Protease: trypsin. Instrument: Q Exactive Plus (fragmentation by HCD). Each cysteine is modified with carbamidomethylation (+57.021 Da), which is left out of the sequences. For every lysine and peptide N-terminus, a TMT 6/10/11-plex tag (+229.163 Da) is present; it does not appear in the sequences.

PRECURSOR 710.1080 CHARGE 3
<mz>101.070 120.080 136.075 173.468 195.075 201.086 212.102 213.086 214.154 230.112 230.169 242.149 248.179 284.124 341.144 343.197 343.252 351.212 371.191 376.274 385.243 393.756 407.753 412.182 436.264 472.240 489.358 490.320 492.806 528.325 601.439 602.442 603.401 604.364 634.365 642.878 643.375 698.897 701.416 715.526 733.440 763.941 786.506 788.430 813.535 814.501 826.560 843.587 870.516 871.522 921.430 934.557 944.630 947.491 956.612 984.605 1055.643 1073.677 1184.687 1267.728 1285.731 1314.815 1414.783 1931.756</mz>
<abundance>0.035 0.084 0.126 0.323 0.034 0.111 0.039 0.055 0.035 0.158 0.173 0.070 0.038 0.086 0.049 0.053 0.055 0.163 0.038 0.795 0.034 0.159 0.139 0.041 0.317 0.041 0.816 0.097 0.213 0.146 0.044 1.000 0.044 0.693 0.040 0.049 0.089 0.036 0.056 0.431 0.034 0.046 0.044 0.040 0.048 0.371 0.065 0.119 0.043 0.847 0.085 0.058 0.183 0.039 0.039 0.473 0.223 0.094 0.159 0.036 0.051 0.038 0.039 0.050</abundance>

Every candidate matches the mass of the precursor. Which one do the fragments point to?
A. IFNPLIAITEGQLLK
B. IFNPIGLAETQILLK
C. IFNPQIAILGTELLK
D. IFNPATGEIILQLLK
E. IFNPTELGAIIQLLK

Answer: B
The counts of b and y ions that match are 9 for A, 18 for B, 7 for C, 9 for D and 9 for E.

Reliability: 99%
Marked peaks: 101.070 [Imm-Q], 120.080 [Imm-F], 201.086 [internal AE], 212.102 [internal NP], 214.154 [internal QI-CO], 230.112 [internal TQ], 230.169 [cleaved tag], 242.149 [internal QI], 343.197 [internal TQI], 343.252 [b1], 371.191 [internal GLAE], 376.274 [y1], 472.240 [internal ETQI], 489.358 [y2], 490.320 [b2], 602.442 [y3], 604.364 [b3], 701.416 [b4], 715.526 [y4], 786.506 [a5], 814.501 [b5], 826.560 [y5-NH3], 843.587 [y5], 871.522 [b6], 944.630 [y6], 956.612 [a7], 984.605 [b7], 1055.643 [b8], 1073.677 [y7], 1184.687 [b9], 1267.728 [b10-H2O], 1285.731 [b10], 1314.815 [y10]